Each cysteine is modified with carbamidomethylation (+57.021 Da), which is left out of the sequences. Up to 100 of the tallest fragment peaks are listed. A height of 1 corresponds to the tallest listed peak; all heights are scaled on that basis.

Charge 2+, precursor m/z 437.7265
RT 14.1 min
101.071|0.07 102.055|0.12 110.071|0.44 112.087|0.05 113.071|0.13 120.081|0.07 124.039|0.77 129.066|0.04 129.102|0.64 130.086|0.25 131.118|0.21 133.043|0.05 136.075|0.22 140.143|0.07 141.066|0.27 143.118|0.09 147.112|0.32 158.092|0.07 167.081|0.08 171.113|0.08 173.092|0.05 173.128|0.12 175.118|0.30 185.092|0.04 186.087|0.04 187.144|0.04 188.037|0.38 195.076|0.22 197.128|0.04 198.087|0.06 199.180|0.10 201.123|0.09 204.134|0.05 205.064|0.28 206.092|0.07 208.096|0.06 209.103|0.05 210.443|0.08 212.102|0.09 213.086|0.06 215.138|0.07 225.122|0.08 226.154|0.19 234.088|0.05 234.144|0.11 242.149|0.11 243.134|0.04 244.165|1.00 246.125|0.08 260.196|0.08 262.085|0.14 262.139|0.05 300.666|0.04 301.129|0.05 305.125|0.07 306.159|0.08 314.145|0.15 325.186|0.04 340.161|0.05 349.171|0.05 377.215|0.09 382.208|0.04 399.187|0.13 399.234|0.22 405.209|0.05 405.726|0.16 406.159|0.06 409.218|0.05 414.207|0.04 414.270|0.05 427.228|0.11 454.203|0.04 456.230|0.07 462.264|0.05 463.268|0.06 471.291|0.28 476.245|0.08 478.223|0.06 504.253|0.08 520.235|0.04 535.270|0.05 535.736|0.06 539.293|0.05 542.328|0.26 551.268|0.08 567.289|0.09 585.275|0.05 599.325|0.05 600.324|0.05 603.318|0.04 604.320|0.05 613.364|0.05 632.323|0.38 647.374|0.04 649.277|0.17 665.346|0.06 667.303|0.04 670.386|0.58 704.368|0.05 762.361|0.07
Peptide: GM[Oxidation]GAAGGIPK
How sure: secure
Not ruled out: none found
Calculated monoisotopic mass: 873.4378 Da; Precursor mass error: +0.7 ppm; Matched intensity: 39%; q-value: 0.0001; Protein match: Hemicentin-1-like (LOC116296164, A0A6P8I5H0); Measured neutral mass: 873.438 Da; Order taken from the database: G7-I8
Peak labels: y2 244.165, y1-H2O 129.102, y8 670.386, y1 147.112, b2 205.064, y5 471.291, b2-CH4SO 141.066, y6 542.328, y1-NH3 130.086, y2-H2O 226.154, prec-CH4SO++ 405.726, b3 262.085, b8-CH4SO 567.289, y9-CH4SO++ 377.215, b3-CH4SO 198.087, y7 613.364, y9++ 409.218, y4 414.270, b5-CH4SO 340.161, a3 234.088, b7-CH4SO 454.203, internal-GGIP 325.186, internal-AGG 186.087

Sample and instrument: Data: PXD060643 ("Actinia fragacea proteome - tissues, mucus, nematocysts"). organism=Actinia fragacea. Experimental condition: material: nematocysts; extract: SDT buffer protein extract, trypsin digest. Protease for the digest: trypsin. Acquired on Q Exactive HF.